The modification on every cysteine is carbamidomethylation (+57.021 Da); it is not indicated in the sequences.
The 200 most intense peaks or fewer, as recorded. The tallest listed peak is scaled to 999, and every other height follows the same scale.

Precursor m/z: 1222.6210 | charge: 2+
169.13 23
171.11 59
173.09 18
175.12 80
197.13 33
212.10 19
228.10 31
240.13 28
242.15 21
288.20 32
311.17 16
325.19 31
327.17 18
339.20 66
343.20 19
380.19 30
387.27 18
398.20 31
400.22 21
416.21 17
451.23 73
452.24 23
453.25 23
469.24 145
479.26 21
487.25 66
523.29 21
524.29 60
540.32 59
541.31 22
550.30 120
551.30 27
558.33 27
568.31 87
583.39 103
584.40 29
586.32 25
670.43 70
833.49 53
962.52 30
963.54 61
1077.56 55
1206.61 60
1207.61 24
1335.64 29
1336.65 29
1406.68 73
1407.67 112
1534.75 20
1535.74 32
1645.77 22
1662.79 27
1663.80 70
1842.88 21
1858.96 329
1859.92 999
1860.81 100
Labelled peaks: 175.12 = y1+ +R, 288.20 = y2+ +I, 387.27 = y3+ +V, 583.39 = y5+ +PV, 670.43 = y6+ +S, 833.49 = y7+ +Y, 962.52 = y8+ +E, 1077.56 = y9+ +D, 1206.61 = y10+ +E, 1335.64 = y11+ +E, 1406.68 = y12+ +A, 1534.75 = y13+ +Q, 1662.79 = y14+ +Q, 171.11 = b2+ +AV, 242.15 = b3+ +A, 343.20 = b4+ +T, 400.22 = b5+ +G, 487.25 = b6+ +S, 586.32 = b7+ +V, 1645.77 = y14-NH3+, 325.19 = b4-H2O+, 469.24 = b6-H2O+, 568.31 = b7-H2O+, 558.33 = a7+, 453.25 = int PVQQ, 524.29 = int PVQQA, 584.40 = y5+ M+1, 1207.61 = y10+ M+1, 1336.65 = y11+ M+1, 1407.67 = y12+ M+1
First choice: AVATGSVPVQQAEEDEYSPVVIR [99%]
Theoretical neutral mass: 2443.2231 Da | Mass error: +1.8 ppm | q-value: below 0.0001 | Stretches of unproven order: A1-V2, P8-V9, P19-V20

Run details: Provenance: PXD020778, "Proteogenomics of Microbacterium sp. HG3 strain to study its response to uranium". The origin of the sample is Microbacterium sp. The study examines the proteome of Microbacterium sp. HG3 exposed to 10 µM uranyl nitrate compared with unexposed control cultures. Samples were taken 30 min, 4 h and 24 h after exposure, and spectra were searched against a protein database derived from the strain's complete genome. Sample conditions: strain: HG3. Digested with trypsin. Mass spectrometer used: Q Exactive HF.